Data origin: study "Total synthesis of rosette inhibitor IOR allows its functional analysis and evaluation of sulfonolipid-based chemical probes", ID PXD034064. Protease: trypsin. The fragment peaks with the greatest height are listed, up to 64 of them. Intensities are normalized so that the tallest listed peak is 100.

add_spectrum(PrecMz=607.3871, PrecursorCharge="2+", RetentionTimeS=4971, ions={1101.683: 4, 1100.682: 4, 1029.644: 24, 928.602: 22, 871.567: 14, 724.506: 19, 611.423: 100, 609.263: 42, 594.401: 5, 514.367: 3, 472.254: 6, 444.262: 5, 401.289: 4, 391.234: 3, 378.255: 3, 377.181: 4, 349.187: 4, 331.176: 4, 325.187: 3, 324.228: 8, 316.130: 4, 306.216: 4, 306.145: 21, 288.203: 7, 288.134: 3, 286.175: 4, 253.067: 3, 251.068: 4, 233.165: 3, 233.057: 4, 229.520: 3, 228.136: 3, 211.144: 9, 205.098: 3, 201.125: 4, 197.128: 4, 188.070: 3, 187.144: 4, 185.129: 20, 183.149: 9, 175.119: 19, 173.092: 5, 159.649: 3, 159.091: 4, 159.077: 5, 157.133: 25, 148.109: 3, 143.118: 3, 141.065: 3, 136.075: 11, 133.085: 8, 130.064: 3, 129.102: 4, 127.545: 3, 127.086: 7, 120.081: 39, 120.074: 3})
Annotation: 120.081 imm F | 141.065 TG-H2O internal | 157.133 a2+ | 159.077 TG internal | 173.092 AT internal | 175.119 y1+ | 183.149 IP-CO internal | 185.129 b2+ | 205.098 GF internal | 211.144 IP internal | 286.175 b3+ | 288.134 TGF-H2O internal | 288.203 y2+ | 306.145 TGF internal | 306.216 y5++ | 324.228 IPI internal | 325.187 b4-H2O+ | 377.181 ATGF internal | 401.289 y3+ | 472.254 b5-H2O+ | 514.367 y4+ | 594.401 y5-NH3+ | 611.423 y5+ | 724.506 y6+ | 871.567 y7+ | 928.602 y8+ | 1029.644 y9+ | 1100.682 y10+ | 1101.683 y10+ 13C
Best match: LATGFIPIILR
Confidence: firm, 99%
Mass error: +0.2 ppm; Intensity explained: 72%; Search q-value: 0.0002; Protein's organism: Salpingoeca rosetta; Measured neutral mass: 1212.760 Da; Order not shown by the fragments: none